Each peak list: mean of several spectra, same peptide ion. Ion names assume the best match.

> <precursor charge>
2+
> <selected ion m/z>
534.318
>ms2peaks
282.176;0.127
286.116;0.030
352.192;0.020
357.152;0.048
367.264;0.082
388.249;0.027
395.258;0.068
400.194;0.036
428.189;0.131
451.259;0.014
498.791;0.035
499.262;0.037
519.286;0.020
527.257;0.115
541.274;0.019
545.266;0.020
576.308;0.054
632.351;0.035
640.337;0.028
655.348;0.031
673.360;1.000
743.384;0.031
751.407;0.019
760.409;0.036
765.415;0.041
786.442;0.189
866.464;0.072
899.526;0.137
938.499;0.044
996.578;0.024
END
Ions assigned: 388.249 [y4] | 519.286 [y5] | 576.308 [y6] | 673.360 [y7] | 786.442 [y8] | 899.526 [y9] | 996.578 [y10] | 498.791 [y10^2] | 282.176 [b3] | 395.258 [b4] | 751.407 [b8] | 367.264 [a4] | 286.116 [int PGM] | 357.152 [int PGMA] | 428.189 [int PGMAA] | 527.257 [int PGMAAV]
Proposed peptide: APLIPGMAAVK
Estimated probability: 99%
Molecular formula: C49H86N12O12S | Share of listed intensity explained: 82% | Bonds covered: 8 of 10

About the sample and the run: Sampled organism(s): Zea mays. MS/MS fragmentation: CID.